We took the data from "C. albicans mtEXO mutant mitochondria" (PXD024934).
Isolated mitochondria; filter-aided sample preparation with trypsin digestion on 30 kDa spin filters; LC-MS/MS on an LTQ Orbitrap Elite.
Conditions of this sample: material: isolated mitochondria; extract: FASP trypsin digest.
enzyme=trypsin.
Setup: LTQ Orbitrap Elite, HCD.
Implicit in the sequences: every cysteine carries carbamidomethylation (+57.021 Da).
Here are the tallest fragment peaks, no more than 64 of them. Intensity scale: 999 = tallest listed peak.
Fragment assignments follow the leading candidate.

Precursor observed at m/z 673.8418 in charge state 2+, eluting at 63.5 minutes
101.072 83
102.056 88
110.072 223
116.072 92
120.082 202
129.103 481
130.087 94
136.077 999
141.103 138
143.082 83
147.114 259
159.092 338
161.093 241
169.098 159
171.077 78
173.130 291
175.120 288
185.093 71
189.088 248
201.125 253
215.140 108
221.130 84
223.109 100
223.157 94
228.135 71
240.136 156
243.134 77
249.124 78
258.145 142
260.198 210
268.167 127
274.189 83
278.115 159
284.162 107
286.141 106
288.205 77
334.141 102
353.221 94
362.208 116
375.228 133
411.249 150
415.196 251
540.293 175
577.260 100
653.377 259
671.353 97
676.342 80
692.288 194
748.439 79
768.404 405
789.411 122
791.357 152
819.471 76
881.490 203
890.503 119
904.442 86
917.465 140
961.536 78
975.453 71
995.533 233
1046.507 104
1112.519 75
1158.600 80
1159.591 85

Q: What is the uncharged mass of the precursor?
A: 1345.669 Da, found by subtracting 1.00728 from the m/z and multiplying the difference by 2.

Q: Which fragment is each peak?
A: 175.12 y1 | 274.19 y2 | 411.25 y3 | 540.29 y4 | 653.38 y5 | 768.40 y6 | 881.49 y7 | 995.53 y8 | 1158.60 y9 | 189.09 b2 | 171.08 b2-H2O | 334.14 b3-H2O | 161.09 a2 | 102.06 Imm-E | 110.07 Imm-H | 136.08 Imm-Y

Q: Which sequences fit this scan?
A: TSYNLDIEHVR
Certainty: 0.99
Close rivals: none in contention
Likely interfering peptide: TSLEGLDEAGVEK (2+), giving 147.11 y1 | 375.23 y3 | 917.47 y9 | 1046.51 y10 | 1159.59 y11